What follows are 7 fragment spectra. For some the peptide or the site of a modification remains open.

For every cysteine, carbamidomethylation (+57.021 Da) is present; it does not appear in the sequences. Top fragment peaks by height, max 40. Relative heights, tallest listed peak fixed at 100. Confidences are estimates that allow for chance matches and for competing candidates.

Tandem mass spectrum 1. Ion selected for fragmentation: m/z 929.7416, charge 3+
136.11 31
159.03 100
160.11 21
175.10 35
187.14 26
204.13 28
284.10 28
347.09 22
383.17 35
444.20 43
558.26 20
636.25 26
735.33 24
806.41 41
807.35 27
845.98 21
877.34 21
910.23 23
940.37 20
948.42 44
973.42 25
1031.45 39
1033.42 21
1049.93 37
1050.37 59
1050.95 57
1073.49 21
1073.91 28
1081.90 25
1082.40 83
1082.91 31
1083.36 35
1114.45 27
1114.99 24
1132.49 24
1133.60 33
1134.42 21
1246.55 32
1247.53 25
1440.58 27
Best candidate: ITWCPWYM[+15.9949]EGHNTM[+15.9949]AAAVQFADR
Certainty: 0.90
Annotation: 175.10 is y1, 636.25 is y5, 735.33 is y6, 806.41 is y7, 877.34 is y8, 948.42 is y9, 1114.45 is y19(2+), 383.17 is b3-H2O, 187.14 is a2, 136.11 is imm. Y, 159.03 is imm. W, 807.35 is y7 M+1

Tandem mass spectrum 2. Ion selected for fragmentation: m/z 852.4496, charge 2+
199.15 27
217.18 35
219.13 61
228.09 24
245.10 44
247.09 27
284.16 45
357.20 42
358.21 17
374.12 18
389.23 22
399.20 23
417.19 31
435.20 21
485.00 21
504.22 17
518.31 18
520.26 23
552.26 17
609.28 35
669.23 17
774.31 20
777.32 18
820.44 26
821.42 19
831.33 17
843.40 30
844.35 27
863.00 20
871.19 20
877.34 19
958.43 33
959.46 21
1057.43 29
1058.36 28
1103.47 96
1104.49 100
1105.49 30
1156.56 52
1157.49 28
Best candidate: FVTSIVVDSFGYLEK
Certainty: 0.99
Annotation: 389.23 is y3, 552.26 is y4, 609.28 is y5, 958.43 is y8, 1057.43 is y9, 1156.56 is y10, 247.09 is b2, 435.20 is b4, 417.19 is b4-H2O, 219.13 is a2, 520.26 is a5, 959.46 is y8 M+1, 1157.49 is y10 M+1

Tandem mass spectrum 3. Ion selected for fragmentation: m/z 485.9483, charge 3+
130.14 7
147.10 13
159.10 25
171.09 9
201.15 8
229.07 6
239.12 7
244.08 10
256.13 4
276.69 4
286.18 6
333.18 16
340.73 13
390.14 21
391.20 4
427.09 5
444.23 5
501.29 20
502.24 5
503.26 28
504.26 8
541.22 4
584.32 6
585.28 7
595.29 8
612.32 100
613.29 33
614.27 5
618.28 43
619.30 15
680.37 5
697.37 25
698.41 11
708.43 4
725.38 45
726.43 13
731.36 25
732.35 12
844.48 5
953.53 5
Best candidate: VRIDQLLDLGWK
Certainty: 0.99
Annotation: 147.10 is y1, 333.18 is y2, 390.14 is y3, 503.26 is y4, 618.28 is y5, 731.36 is y6, 844.48 is y7, 256.13 is b2, 612.32 is b5, 725.38 is b6, 953.53 is b8, 130.14 is y1-NH3, 239.12 is b2-NH3, 595.29 is b5-NH3, 708.43 is b6-NH3, 584.32 is a5, 697.37 is a6, 159.10 is imm. W, 391.20 is y3 M+1, 504.26 is y4 M+1, 613.29 is b5 M+1, 619.30 is y5 M+1, 726.43 is b6 M+1, 732.35 is y6 M+1

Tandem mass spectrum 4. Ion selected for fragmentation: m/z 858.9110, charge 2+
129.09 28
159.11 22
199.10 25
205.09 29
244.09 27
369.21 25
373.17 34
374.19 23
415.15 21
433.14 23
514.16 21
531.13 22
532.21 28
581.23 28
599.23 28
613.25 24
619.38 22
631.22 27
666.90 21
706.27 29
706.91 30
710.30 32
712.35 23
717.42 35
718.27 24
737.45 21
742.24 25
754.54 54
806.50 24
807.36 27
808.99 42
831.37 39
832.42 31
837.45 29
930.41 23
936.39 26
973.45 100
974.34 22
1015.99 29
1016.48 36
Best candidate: FGVNSFEESTDLMLK
Certainty: 0.90
Annotation: 619.38 is y5, 807.36 is y7, 936.39 is y8, 205.09 is b2, 129.09 is y1-H2O, 373.17 is y3-H2O

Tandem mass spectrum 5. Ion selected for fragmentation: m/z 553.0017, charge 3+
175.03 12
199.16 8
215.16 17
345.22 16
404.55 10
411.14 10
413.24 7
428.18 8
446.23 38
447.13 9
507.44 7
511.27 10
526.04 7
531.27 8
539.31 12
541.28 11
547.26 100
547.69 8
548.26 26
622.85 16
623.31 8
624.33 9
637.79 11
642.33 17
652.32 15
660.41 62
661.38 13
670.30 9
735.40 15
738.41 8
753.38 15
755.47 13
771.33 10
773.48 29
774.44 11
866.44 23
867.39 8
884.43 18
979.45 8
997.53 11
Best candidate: ELGKEITLLLTTIGR
Certainty: 0.99
Annotation: 175.03 is y1, 345.22 is y3, 446.23 is y4, 547.26 is y5, 660.41 is y6, 773.48 is y7, 670.30 is b6, 771.33 is b7, 884.43 is b8, 997.53 is b9, 411.14 is b4-NH3, 539.31 is b5-H2O, 652.32 is b6-H2O, 753.38 is b7-H2O, 866.44 is b8-H2O, 979.45 is b9-H2O, 642.33 is y6-H2O or a6, 755.47 is y7-H2O or y14-H2O(2+), 447.13 is y4 M+1, 661.38 is y6 M+1, 774.44 is y7 M+1

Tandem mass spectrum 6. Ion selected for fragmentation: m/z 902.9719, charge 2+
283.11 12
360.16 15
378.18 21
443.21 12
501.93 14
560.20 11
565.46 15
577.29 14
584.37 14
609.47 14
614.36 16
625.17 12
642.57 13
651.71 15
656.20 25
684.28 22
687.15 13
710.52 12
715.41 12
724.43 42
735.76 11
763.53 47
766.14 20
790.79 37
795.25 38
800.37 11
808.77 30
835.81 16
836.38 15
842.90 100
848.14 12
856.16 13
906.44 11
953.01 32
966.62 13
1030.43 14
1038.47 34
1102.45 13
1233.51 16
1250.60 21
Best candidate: YTIIIVTHNM[+15.9949]QQATR
Certainty: 0.60
Alternatives: something unlisted (0.40)
Annotation: 1102.45 is y9, 378.18 is b3, 360.16 is b3-H2O, 1038.47 is b9-NH3

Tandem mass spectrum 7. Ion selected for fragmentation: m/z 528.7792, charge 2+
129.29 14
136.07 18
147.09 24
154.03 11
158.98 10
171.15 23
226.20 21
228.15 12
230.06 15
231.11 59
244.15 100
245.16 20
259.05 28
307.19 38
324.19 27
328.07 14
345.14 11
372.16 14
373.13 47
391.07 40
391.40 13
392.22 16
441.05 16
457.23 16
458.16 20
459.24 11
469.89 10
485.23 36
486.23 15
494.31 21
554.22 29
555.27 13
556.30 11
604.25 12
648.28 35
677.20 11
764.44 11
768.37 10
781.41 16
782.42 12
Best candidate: QFNIYFPK
Certainty: 0.99
Annotation: 147.09 is y1, 244.15 is y2, 554.22 is y4, 781.41 is y6, 226.20 is y2-H2O, 259.05 is b2-NH3, 372.16 is b3-H2O, 485.23 is b4-H2O, 648.28 is b5-H2O, 373.13 is b3-NH3 or y3-H2O, 391.07 is y3 or y6(2+), 136.07 is imm. Y, 555.27 is y4 M+1

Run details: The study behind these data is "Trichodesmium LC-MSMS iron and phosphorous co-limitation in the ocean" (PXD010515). The biological source of the sample is Trichodesmium erythraeum IMS101. Recorded for this sample: strain: IMS101. The proteins were cleaved with trypsin. Note that the instrument was Orbitrap Fusion. Low-resolution MS/MS; allow 0.5 m/z on fragment masses.